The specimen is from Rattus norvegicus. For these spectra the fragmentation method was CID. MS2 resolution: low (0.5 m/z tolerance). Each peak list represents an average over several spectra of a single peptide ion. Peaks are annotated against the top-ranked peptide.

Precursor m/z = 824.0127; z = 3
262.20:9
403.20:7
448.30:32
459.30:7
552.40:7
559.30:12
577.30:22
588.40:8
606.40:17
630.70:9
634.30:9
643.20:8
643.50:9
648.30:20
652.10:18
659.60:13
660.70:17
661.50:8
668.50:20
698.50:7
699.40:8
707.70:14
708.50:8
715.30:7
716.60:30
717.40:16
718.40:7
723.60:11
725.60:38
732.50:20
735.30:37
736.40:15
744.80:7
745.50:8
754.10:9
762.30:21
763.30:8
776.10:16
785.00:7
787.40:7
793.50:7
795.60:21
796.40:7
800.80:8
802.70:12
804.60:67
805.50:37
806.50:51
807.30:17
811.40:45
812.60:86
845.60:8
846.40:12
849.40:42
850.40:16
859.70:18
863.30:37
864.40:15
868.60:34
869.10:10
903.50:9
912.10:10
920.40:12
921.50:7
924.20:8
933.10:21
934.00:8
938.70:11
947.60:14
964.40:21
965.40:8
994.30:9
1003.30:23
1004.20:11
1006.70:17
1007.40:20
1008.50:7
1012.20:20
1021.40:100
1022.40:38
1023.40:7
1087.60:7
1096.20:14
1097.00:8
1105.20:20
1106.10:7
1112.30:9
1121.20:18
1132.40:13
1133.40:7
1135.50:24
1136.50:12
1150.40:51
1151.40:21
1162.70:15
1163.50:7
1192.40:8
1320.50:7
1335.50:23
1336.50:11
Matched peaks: 262.20: y2 | 448.30: y4 | 577.30: y5 | 648.30: y6 | 762.30: y7 | 849.40: y8 | 964.40: y9 | 1021.40: y10 | 1150.40: y11 | 1335.50: y13 | 668.50: y13²⁺ | 732.50: y14²⁺ | 776.10: y15²⁺ | 804.60: y16²⁺ | 868.60: y17²⁺ | 933.10: y18²⁺ | 1006.70: y19²⁺ | 1121.20: y21²⁺ | 459.30: b4 | 606.40: b5 | 735.30: b6 | 863.30: b7 | 920.40: b8 | 1007.40: b9 | 1135.50: b10 | 1192.40: b11 | 1320.50: b12 | 660.70: b12²⁺ | 725.60: b13²⁺ | 754.10: b14²⁺ | 811.40: b15²⁺ | 912.10: b17²⁺ | 947.60: b18²⁺ | 1012.20: b19²⁺ | 1105.20: b21²⁺ | 1162.70: b22²⁺ | 744.80: b14-H2O²⁺ | 736.40: b6 M+1 | 763.30: y7 M+1 | 850.40: y8 M+1 | 864.40: b7 M+1 | 921.50: b8 M+1 | 965.40: y9 M+1 | 1008.50: b9 M+1 | 1022.40: y10 M+1 | 1136.50: b10 M+1 | 1151.40: y11 M+1 | 1336.50: y13 M+1
Suggested sequence: TKNDFEQGSQGQEGDSNAEGEDK
Probability: 99%
Modifications: none
Calculated mass: 2469.0164 Da
Cleavages seen: 19 of 22
Stretches of unproven order: T1-K2, N3-D4, G20-E21